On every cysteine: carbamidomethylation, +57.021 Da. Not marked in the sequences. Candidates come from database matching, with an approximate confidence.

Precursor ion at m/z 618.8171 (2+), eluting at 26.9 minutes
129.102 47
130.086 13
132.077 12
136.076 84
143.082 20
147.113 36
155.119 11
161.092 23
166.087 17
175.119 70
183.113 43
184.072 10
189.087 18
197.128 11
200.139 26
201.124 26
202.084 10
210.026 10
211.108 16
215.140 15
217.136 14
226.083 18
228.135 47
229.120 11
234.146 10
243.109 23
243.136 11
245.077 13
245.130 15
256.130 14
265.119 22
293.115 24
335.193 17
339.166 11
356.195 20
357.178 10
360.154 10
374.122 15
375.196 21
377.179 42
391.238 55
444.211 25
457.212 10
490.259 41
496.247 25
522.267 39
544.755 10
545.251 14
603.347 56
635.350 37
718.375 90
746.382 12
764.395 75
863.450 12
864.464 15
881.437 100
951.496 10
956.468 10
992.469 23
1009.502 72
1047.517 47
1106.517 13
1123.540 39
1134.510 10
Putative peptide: INQYDLLSDR (near certain)
Molecular formula: C53H85N15O19
Mass error: +4.1 ppm
Cleavages seen: 8 of 9
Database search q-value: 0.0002
Precursor neutral mass: 1235.620 Da
Marked peaks: {"175.119": "y1", "377.179": "y3", "490.259": "y4", "603.347": "y5", "718.375": "y6", "881.437": "y7", "1009.502": "y8", "1123.540": "y9", "228.135": "b2", "356.195": "b3", "360.154": "y3-NH3", "992.469": "y8-NH3", "496.247": "y8-H2O 2+", "1106.517": "y9-NH3", "211.108": "b2-NH3", "339.166": "b3-NH3", "200.139": "a2", "183.113": "internal-LS-H2O", "201.124": "internal-LS", "229.120": "internal-DL", "243.109": "internal-NQ", "136.076": "immonium Y"}

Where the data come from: Sample conditions: organism: Plasmodium falciparum; strain: NF54; extract: streptavidin pull-down of biotinylated proteins; method: nanoLC-MS/MS Orbitrap Exploris 480 DDA positive mode. Proteins were cut into peptides with trypsin. Ion dissociation was performed by HCD.